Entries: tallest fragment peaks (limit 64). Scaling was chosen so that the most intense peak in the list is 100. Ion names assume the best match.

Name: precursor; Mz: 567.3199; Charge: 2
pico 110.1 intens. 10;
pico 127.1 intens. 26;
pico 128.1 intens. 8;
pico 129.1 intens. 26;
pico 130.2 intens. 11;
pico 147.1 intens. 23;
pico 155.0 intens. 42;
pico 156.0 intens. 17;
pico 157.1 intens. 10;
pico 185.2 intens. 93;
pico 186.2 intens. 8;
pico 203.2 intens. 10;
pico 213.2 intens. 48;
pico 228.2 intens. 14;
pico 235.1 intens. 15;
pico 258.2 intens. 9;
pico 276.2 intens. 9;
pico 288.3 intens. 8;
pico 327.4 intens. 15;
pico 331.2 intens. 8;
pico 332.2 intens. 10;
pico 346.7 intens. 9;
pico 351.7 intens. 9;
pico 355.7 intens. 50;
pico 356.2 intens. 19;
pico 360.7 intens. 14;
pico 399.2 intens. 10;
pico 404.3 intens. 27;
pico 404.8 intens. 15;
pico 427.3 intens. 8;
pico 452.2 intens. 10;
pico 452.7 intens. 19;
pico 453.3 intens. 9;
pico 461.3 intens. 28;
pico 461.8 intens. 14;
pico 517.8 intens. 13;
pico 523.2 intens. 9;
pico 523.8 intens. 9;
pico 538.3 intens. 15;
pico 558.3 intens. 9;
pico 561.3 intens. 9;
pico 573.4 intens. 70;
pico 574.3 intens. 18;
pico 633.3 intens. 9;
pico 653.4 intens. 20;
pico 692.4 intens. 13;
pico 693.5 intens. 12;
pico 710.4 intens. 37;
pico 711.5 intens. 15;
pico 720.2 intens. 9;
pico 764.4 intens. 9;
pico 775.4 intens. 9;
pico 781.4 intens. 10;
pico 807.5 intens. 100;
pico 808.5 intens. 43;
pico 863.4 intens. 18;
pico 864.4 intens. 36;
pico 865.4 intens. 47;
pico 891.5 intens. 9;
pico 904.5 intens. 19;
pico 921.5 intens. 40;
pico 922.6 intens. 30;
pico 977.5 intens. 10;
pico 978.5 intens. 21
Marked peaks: y1 147.1, y2 276.2, y5 573.4, y6 710.4, y6²⁺ 355.7, y7 807.5, y7²⁺ 404.3, y8 921.5, y8²⁺ 461.3, y9²⁺ 517.8, b2 213.2, b3 327.4, b5 561.3, y1-H2O 129.1, y2-H2O 258.2, y6-H2O 692.4, y8-NH3 904.5, a2 185.2, parent-H2O²⁺ 558.3, H immonium 110.1, y5 iso1 574.3, y6 iso1 711.5, y7 iso1 808.5, y8 iso1 922.6
ID: VINPHPTVEK
Reliability: 0.99
Mods: none
Theoretical neutral mass: 1132.6241 Da
Bonds covered: 7 of 9
Protein match: 3-hydroxybutyryl-CoA dehydrogenase (Nmar_1028, A9A3J2)
Protein positions: 256-265
Measured neutral mass: 1132.625 Da
Order not shown by the fragments: P6-V8

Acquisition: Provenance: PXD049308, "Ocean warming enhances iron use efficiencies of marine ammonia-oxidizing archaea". Material from Nitrosopumilus maritimus SCM1 was analysed. Sample details: strain: SCM1; material: whole cells; medium: trace metal clean medium with 1 mM ammonia. Enzyme: trypsin. Mass spectrometer: Orbitrap Fusion. Fragment tolerance: 0.5 m/z.